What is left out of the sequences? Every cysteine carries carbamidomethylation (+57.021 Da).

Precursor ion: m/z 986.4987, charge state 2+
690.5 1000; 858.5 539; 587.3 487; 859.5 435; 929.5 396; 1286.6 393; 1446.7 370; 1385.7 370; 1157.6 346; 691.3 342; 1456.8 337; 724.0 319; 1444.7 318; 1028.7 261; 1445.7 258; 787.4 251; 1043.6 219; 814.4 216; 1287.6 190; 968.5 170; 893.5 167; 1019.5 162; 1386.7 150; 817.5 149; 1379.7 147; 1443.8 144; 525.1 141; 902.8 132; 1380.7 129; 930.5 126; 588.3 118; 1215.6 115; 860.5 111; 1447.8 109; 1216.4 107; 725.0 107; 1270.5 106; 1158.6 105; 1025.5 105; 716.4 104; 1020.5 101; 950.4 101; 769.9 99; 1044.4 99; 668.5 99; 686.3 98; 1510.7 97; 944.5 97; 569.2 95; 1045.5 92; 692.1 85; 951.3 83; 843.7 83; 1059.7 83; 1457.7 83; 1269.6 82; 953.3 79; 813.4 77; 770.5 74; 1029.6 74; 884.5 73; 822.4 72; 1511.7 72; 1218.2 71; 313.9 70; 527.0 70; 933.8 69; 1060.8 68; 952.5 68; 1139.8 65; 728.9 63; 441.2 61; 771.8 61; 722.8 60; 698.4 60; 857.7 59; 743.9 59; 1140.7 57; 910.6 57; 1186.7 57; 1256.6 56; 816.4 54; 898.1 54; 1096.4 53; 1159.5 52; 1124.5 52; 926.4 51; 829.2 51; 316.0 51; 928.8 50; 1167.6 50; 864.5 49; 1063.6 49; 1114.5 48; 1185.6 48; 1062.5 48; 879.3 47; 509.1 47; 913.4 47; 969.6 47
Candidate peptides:
  ADETVAVEEVAAAEPASGKK - 0.99
Modified residues: none
Calculated monoisotopic mass: 1970.9797 Da
Error: +1.6 ppm
Intensity explained: 41%
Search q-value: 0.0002
Protein: Uncharacterized protein (CHLRE_13g567450v5, A8HRZ0)
Organism: Chlamydomonas reinhardtii
Precursor neutral mass: 1970.983 Da
Order not fixed by the main ion series: A1-D2, T4-V5, E14-K20
Annotated peaks: 716.4 [y7]; 787.4 [y8 +A]; 858.5 [y9 +A]; 929.5 [y10 +A]; 1028.7 [y11 +V]; 1157.6 [y12 +E]; 1286.6 [y13 +E]; 1385.7 [y14 +V]; 1456.8 [y15 +A]; 728.9 [y15++]; 893.5 [y18++ +ETV]; 316.0 [b3 +ADE]; 686.3 [b7]; 944.5 [b9 +EE]; 1043.6 [b10 +V]; 1114.5 [b11 +A]; 1185.6 [b12 +A]; 1256.6 [b13 +A]; 698.4 [y7-H2O]; 569.2 [b6-H2O]; 668.5 [b7-H2O]; 926.4 [b9-H2O]; 1025.5 [b10-H2O]; 1167.6 [b12-H2O]; 587.3 [b6 or y6]; 930.5 [y10 isotope]; 1029.6 [y11 isotope]; 1044.4 [b10 isotope]; 1158.6 [y12 isotope]; 1287.6 [y13 isotope]; 1386.7 [y14 isotope]; 1457.7 [y15 isotope]

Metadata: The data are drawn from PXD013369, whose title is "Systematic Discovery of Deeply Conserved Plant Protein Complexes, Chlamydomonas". Sample source (organism): Chlamydomonas reinhardtii. The protein sample was treated with trypsin for digestion. Expect fragment mass errors of up to 0.5 m/z.